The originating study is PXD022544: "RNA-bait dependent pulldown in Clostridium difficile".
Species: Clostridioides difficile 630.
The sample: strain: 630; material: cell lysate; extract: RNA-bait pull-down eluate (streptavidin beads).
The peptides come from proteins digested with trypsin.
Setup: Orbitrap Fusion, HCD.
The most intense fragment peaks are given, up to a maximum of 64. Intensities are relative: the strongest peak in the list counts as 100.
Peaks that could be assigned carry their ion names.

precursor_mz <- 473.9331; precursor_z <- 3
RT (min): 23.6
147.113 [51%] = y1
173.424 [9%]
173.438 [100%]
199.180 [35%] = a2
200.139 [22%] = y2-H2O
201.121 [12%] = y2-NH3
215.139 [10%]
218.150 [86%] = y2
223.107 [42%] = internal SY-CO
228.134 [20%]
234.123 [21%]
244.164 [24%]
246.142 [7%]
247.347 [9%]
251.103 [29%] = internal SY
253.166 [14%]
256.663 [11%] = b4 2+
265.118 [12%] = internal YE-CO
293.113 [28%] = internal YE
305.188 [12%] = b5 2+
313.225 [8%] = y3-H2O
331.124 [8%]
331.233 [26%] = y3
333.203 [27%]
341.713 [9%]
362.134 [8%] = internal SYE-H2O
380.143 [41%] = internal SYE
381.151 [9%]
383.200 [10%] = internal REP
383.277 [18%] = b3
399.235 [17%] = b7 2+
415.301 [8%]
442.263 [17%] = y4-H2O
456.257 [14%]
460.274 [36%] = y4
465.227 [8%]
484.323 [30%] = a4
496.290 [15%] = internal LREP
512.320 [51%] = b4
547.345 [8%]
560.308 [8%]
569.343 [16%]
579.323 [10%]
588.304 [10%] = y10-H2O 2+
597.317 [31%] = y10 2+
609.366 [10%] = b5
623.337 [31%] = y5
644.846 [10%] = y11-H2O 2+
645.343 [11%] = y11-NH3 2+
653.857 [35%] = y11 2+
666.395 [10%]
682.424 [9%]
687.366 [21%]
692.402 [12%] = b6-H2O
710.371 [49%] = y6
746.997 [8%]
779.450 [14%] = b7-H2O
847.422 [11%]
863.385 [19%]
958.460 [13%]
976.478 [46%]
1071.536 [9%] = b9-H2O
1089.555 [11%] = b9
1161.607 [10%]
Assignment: LLREPTSYEIAK
Posterior probability: 99%
Runners-up: none found
Modifications: none
Intensity explained: 64%
Protein's organism: Clostridioides difficile
Neutral mass: 1418.777 Da
Order not shown by the fragments: none